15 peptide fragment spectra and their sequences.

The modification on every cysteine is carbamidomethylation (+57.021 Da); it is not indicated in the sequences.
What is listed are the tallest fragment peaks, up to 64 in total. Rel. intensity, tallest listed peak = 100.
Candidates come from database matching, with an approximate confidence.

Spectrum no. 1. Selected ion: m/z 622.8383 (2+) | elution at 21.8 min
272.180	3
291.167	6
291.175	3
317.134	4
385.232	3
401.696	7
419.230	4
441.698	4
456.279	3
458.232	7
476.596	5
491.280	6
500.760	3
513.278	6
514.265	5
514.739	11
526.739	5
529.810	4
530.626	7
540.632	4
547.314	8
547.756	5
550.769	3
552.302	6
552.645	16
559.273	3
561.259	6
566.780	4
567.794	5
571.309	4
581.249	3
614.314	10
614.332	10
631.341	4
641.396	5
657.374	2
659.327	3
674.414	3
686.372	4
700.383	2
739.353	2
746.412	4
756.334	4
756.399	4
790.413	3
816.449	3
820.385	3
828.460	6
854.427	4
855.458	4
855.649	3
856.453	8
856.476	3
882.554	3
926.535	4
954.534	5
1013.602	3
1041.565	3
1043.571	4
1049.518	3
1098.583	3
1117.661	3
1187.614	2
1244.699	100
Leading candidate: WLRDQGVVSGK - 90%
PTMs: none; Calculated monoisotopic mass: 1243.6673 Da; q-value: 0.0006; Residues the ladder does not order: L2-R3, Q5-G6
Fragment matches: 291.17 -> y3 | 529.81 -> y10++ | 456.28 -> b3 | 571.31 -> b4 | 756.40 -> b6 | 855.46 -> b7 | 954.53 -> b8 | 1041.57 -> b9 | 1098.58 -> b10 | 657.37 -> y7-NH3 | 739.35 -> b6-NH3 | 419.23 -> b7-H2O++ | 272.18 -> a2 | 926.54 -> a8 | 614.33 -> prec-NH3++ | 1244.70 -> prec

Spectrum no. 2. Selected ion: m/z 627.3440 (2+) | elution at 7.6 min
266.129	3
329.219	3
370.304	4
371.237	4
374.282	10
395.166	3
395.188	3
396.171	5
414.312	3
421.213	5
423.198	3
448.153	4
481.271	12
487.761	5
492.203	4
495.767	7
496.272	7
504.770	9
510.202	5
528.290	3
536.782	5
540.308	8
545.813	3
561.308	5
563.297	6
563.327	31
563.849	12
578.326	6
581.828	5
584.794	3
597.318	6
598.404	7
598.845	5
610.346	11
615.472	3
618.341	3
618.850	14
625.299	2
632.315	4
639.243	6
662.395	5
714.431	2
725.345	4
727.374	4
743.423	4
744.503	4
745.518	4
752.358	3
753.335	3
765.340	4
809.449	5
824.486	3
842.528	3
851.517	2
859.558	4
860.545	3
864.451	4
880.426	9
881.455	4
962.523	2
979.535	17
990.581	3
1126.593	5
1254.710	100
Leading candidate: GAHEDELKKVK - 99%
PTMs: none; Calculated monoisotopic mass: 1252.6776 Da; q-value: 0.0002; Residues the ladder does not order: E4-D5, L7-K8, V10-K11
Fragment matches: 374.28 -> y3 | 615.47 -> y5 | 744.50 -> y6 | 563.33 -> y9++ | 598.85 -> y10++ | 266.13 -> b3 | 510.20 -> b5 | 639.24 -> b6 | 880.43 -> b8 | 504.77 -> b9++ | 495.77 -> b9-H2O++ | 618.34 -> prec-H2O++ | 618.85 -> prec-NH3++ | 496.27 -> b9-H2O++ isotope

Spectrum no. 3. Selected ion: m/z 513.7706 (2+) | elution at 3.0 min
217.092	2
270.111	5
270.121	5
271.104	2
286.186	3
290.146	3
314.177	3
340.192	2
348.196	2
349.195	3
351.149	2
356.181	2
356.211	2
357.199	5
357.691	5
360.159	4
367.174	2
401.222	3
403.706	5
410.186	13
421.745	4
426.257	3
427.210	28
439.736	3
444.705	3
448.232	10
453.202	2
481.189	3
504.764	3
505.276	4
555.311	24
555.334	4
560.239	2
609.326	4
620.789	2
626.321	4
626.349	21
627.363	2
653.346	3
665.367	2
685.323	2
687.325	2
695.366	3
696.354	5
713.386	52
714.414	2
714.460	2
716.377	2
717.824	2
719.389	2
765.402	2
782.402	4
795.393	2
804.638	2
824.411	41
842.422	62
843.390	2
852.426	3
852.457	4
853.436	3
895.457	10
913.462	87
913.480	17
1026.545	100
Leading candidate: IAESAKHDR - 99%
PTMs: none; Calculated monoisotopic mass: 1025.5254 Da; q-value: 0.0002; Residues the ladder does not order: none
Fragment matches: 290.15 -> y2 | 427.21 -> y3 | 555.31 -> y4 | 626.35 -> y5 | 713.39 -> y6 | 357.20 -> y6++ | 842.42 -> y7 | 913.46 -> y8 | 314.18 -> b3 | 852.43 -> b8 | 410.19 -> y3-NH3 | 609.33 -> y5-NH3 | 695.37 -> y6-H2O | 696.35 -> y6-NH3 | 824.41 -> y7-H2O | 895.46 -> y8-H2O | 448.23 -> y8-H2O++ | 719.39 -> b7-H2O | 504.76 -> prec-H2O++ | 1026.55 -> prec | 853.44 -> b8 isotope

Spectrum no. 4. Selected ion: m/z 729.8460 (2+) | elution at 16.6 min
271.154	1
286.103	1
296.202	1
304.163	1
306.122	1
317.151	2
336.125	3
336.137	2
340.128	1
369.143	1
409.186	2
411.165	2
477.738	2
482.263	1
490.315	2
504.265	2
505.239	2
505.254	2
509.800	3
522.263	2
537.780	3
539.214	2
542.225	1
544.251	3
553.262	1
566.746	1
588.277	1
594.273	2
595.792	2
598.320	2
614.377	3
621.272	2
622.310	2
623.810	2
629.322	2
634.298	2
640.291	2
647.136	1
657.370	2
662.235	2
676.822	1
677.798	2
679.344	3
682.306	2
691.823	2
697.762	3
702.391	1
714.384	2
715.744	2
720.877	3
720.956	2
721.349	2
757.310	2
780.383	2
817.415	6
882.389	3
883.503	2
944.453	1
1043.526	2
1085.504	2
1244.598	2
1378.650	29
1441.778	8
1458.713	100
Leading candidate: SQTTSHDALDVER - 90%
PTMs: none; Calculated monoisotopic mass: 1457.6746 Da; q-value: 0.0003; Residues the ladder does not order: S1-Q2, T4-S5, A8-V11, E12-R13
Fragment matches: 304.16 -> y2 | 702.39 -> y6 | 817.42 -> y7 | 477.74 -> y8++ | 622.31 -> y11++ | 317.15 -> b3 | 505.24 -> b5 | 757.31 -> b7 | 721.35 -> prec-NH3++

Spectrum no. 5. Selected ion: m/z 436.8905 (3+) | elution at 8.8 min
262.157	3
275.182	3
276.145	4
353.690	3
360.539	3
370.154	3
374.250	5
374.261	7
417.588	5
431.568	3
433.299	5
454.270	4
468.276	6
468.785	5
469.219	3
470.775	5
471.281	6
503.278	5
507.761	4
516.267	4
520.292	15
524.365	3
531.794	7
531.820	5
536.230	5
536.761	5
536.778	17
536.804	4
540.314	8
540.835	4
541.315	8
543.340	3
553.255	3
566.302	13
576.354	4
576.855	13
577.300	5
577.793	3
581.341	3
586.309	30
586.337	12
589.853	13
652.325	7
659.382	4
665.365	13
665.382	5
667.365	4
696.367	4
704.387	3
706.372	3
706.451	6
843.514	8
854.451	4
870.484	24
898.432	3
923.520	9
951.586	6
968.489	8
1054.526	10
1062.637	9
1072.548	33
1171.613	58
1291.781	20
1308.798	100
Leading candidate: HVSDGHRPTFR - 90%
PTMs: none; Calculated monoisotopic mass: 1307.6483 Da; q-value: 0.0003; Source protein: Serine/threonine-protein kinase VIK (VIK, Q9XI87); Residues the ladder does not order: S3-D4, G5-R7, P8-R11
Fragment matches: 520.29 -> y4 | 870.48 -> y7 | 1072.55 -> y9 | 536.76 -> y9++ | 1171.61 -> y10 | 586.31 -> y10++ | 659.38 -> y5-NH3 | 968.49 -> y8-NH3 | 1054.53 -> y9-H2O | 577.30 -> y10-H2O++ | 577.79 -> y10-NH3++

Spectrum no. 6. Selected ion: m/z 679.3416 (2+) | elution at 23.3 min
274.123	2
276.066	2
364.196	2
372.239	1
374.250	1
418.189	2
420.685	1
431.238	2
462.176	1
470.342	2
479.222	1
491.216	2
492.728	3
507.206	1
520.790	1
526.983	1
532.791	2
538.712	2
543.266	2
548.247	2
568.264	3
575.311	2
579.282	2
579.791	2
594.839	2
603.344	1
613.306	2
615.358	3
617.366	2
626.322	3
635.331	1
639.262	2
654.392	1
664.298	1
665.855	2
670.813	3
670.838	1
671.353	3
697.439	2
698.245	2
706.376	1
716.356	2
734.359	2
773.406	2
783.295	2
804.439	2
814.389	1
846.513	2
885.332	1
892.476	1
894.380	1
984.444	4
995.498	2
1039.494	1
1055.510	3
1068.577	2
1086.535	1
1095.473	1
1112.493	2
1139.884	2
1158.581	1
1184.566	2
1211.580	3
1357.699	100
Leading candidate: SLYDRYGEAGVK - 90%
PTMs: none; Calculated monoisotopic mass: 1356.6674 Da; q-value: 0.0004; Residues the ladder does not order: S1-L2, Y3-D4, R5-E8, A9-G10
Fragment matches: 579.28 -> y10++ | 479.22 -> b4 | 984.44 -> b8 | 492.73 -> b8++ | 1112.49 -> b10 | 1211.58 -> b11 | 431.24 -> y8-H2O++ | 1095.47 -> b10-NH3 | 548.25 -> b10-NH3++ | 670.84 -> prec-NH3++

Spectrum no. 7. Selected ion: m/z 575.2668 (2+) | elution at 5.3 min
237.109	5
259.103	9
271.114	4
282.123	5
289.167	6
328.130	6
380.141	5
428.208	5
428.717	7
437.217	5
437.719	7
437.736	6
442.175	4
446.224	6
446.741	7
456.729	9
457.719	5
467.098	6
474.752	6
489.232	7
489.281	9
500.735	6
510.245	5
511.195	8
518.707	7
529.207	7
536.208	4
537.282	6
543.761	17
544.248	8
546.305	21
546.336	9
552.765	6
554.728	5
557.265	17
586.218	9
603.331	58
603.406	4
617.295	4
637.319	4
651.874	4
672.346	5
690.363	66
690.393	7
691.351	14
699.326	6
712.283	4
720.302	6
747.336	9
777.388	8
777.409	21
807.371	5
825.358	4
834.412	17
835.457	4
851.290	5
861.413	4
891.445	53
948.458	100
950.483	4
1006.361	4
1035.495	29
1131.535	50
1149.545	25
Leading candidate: NSGGCEIEKR - 90%
PTMs: only the fixed ones; Calculated monoisotopic mass: 1148.5244 Da; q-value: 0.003; Residues the ladder does not order: C5-R10
Fragment matches: 834.41 -> y6 | 891.45 -> y7 | 446.22 -> y7++ | 948.46 -> y8 | 1035.50 -> y9 | 259.10 -> b3 | 437.22 -> y7-H2O++

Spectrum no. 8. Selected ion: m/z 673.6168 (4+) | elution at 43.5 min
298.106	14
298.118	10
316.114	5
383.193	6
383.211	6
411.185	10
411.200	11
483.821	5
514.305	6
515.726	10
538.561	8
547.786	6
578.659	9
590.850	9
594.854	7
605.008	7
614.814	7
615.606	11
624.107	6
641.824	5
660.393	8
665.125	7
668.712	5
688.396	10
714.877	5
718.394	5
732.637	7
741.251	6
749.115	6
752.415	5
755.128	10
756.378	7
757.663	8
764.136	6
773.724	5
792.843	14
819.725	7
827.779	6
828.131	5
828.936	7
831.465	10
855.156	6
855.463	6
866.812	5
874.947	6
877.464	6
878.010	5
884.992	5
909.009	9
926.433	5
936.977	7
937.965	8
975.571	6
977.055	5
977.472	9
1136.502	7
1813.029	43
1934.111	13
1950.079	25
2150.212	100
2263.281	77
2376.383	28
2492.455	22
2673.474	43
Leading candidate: EADLISLHPVLDKTTYHLVNKER - 90%
PTMs: none; Calculated monoisotopic mass: 2690.4392 Da; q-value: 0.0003; Residues the ladder does not order: E1-D3, P9-L11, D12-R23
Fragment matches: 752.42 -> y12++ | 1813.03 -> y15 | 605.01 -> y15+++ | 1950.08 -> y16 | 688.40 -> y17+++ | 2150.21 -> y18 | 2263.28 -> y19 | 2376.38 -> y20 | 316.11 -> b3 | 594.85 -> b11++ | 298.11 -> b3-H2O | 411.19 -> b4-H2O

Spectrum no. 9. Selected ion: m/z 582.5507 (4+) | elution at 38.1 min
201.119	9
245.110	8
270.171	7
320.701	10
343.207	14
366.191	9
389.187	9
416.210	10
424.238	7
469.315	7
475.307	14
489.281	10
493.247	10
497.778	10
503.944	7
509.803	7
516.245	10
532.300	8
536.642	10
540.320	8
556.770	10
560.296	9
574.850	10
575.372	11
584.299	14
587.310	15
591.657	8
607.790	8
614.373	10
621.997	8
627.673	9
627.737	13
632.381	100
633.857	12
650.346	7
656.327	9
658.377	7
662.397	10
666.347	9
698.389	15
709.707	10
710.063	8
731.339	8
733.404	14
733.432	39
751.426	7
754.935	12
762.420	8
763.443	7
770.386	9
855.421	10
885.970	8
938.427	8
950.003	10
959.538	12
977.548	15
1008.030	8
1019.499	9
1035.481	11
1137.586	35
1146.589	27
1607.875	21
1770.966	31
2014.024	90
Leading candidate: EAIDGAYVDKKCPFTGTVSIR - 90%
PTMs: only the fixed ones; Calculated monoisotopic mass: 2326.1627 Da; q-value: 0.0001; Source protein: Small ribosomal subunit protein uS17z (RPS11A, P16181); Residues the ladder does not order: E1-A2, G5-A6, V8-K11, P13-F14, G16-R21
Fragment matches: 632.38 -> y6 | 733.43 -> y7 | 977.55 -> y9 | 489.28 -> y9++ | 1137.59 -> y10 | 1607.88 -> y14 | 1770.97 -> y15 | 885.97 -> y15++ | 950.00 -> y17++ | 2014.02 -> y18 | 709.71 -> y19+++ | 614.37 -> y6-H2O | 959.54 -> y9-H2O | 560.30 -> y10-H2O++

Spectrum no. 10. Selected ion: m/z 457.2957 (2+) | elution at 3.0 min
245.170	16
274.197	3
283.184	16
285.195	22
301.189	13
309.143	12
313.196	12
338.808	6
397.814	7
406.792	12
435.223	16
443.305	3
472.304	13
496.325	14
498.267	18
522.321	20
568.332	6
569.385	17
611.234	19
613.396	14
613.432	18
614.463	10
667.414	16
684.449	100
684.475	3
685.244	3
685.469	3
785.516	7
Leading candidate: TKAVAAKPK - 90%
PTMs: none; Calculated monoisotopic mass: 912.5757 Da; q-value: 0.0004; Residues the ladder does not order: T1-K2, V4-A5, A6-K9
Fragment matches: 443.31 -> y4 | 613.40 -> y6 | 684.45 -> y7 | 301.19 -> b3 | 667.41 -> y7-NH3

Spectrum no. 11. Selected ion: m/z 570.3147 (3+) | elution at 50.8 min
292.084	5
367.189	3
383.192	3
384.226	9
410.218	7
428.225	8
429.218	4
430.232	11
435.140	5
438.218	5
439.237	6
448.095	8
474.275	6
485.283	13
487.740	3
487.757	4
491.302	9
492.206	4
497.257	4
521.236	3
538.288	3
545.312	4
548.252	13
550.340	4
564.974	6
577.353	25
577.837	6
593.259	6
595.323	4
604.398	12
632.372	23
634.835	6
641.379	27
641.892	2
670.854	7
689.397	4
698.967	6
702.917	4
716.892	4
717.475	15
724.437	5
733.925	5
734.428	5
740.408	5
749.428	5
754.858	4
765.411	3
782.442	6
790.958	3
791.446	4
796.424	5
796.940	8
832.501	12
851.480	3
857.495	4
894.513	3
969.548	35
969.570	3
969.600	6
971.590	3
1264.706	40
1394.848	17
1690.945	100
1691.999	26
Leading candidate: QDALQALHDLITSKR - 90%
PTMs: none; Calculated monoisotopic mass: 1707.9268 Da; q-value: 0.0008; Residues the ladder does not order: D2-A3, A6-L7, T12-R15
Fragment matches: 491.30 -> y4 | 717.48 -> y6 | 832.50 -> y7 | 969.57 -> y8 | 485.28 -> y8++ | 577.35 -> y10++ | 641.38 -> y11++ | 1394.85 -> y12 | 790.96 -> y14++ | 428.23 -> b4 | 740.41 -> b7 | 439.24 -> b8++ | 474.28 -> y4-NH3 | 1264.71 -> y11-NH3 | 632.37 -> y11-H2O++ | 689.40 -> y12-NH3++ | 724.44 -> y13-H2O++ | 782.44 -> y14-NH3++ | 430.23 -> b8-H2O++ | 487.74 -> b9-H2O++

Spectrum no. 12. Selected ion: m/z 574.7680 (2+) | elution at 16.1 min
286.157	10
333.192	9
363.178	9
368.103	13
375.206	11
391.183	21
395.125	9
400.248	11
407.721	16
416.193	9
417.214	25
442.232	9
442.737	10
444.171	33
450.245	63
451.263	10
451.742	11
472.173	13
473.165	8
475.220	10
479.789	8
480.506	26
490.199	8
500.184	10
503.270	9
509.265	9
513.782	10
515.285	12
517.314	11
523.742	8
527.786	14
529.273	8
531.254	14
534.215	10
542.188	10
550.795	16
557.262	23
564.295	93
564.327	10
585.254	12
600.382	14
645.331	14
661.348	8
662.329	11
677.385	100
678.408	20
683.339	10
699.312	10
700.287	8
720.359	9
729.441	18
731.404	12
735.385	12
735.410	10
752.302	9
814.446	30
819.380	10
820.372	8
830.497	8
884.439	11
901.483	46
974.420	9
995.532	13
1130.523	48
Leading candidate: SCSHLNFQR - 99%
PTMs: only the fixed ones; Calculated monoisotopic mass: 1147.5193 Da; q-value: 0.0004; Residues the ladder does not order: F7-Q8
Fragment matches: 450.25 -> y3 | 564.30 -> y4 | 677.39 -> y5 | 814.45 -> y6 | 407.72 -> y6++ | 901.48 -> y7 | 531.25 -> y8++ | 472.17 -> b4 | 585.25 -> b5 | 974.42 -> b8 | 286.16 -> y2-NH3 | 884.44 -> y7-NH3 | 442.23 -> y7-H2O++ | 444.17 -> a4 | 375.21 -> int LNF | 503.27 -> int LNFQ

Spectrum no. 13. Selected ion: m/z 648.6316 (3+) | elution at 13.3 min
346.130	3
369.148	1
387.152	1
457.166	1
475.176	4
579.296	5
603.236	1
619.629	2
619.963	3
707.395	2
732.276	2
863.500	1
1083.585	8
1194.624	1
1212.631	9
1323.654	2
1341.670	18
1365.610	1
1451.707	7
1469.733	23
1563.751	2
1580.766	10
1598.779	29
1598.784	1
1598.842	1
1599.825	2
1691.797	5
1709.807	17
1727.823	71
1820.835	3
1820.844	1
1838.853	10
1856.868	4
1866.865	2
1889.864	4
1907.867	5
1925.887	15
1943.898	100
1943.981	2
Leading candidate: SEEEQEEGYRKPSYGR - 99%
PTMs: none; Calculated monoisotopic mass: 1942.8657 Da; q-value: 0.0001; Source protein: Uncharacterized protein At5g39570 (At5g39570, Q9FKA5); Residues the ladder does not order: G8-Y9, P12-R16
Fragment matches: 579.30 -> y5 | 707.40 -> y6 | 863.50 -> y7 | 1083.59 -> y9 | 1212.63 -> y10 | 1341.67 -> y11 | 1469.73 -> y12 | 1598.78 -> y13 | 1727.82 -> y14 | 1856.87 -> y15 | 619.63 -> y15+++ | 346.13 -> b3 | 475.18 -> b4 | 603.24 -> b5 | 732.28 -> b6 | 1365.61 -> b11 | 1194.62 -> y10-H2O | 1323.65 -> y11-H2O | 1580.77 -> y13-H2O | 1709.81 -> y14-H2O | 1838.85 -> y15-H2O | 457.17 -> b4-H2O | 1943.90 -> prec | 619.96 -> y15+++ isotope

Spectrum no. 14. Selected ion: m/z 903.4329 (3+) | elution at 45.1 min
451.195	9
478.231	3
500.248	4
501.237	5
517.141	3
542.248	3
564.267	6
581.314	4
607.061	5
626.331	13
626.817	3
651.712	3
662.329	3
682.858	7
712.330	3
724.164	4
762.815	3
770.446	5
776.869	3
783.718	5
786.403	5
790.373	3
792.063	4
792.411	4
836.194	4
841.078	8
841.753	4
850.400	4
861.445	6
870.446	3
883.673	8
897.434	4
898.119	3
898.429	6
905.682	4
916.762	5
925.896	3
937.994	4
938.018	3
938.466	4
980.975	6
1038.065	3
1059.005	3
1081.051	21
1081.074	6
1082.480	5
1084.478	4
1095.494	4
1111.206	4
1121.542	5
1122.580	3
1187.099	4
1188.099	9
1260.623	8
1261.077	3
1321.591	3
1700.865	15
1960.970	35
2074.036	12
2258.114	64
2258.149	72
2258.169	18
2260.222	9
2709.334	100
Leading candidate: TSFDPSLSSSFSTLPCSHPLCKPR - 90%
PTMs: only the fixed ones; Calculated monoisotopic mass: 2707.2734 Da; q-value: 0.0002; Residues the ladder does not order: T1-S2, S8-T13, L14-H18, P19-R24
Fragment matches: 770.45 -> y6 | 682.86 -> y11++ | 1960.97 -> y17 | 980.98 -> y17++ | 2074.04 -> y18 | 1081.05 -> y19++ | 2258.11 -> y20 | 1187.10 -> y21++ | 1260.62 -> y22++ | 451.20 -> b4 | 897.43 -> prec-H2O+++

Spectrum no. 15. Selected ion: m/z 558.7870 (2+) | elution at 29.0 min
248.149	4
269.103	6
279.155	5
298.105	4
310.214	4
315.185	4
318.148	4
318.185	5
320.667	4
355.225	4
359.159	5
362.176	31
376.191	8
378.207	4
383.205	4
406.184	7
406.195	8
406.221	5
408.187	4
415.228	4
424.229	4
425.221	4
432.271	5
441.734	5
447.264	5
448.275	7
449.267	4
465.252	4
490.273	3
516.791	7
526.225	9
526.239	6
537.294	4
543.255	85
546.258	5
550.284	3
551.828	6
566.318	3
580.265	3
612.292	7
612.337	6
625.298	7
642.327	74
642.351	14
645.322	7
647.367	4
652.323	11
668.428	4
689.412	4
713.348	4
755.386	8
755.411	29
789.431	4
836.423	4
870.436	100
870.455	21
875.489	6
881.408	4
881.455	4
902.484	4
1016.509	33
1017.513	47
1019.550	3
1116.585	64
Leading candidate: VFDIVHCAR - 99%
PTMs: only the fixed ones; Calculated monoisotopic mass: 1115.5546 Da; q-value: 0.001; Residues the ladder does not order: C7-R9
Fragment matches: 406.18 -> y3 | 543.26 -> y4 | 642.33 -> y5 | 755.39 -> y6 | 378.21 -> y6++ | 870.44 -> y7 | 1017.51 -> y8 | 362.18 -> b3 | 526.23 -> y4-NH3 | 625.30 -> y5-NH3 | 550.28 -> prec-NH3++ | 376.19 -> int FDI | 465.25 -> int DIVH

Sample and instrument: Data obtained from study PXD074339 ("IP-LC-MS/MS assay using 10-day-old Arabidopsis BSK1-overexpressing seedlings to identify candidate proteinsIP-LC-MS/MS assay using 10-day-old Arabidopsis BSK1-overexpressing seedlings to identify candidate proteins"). Sample organism: Arabidopsis thaliana. Sample details: material: seedlings; time: 10 days; extract: anti-GFP immunoprecipitation. Proteins were cut into peptides with trypsin. Instrument and fragmentation method: timsTOF Pro, CID.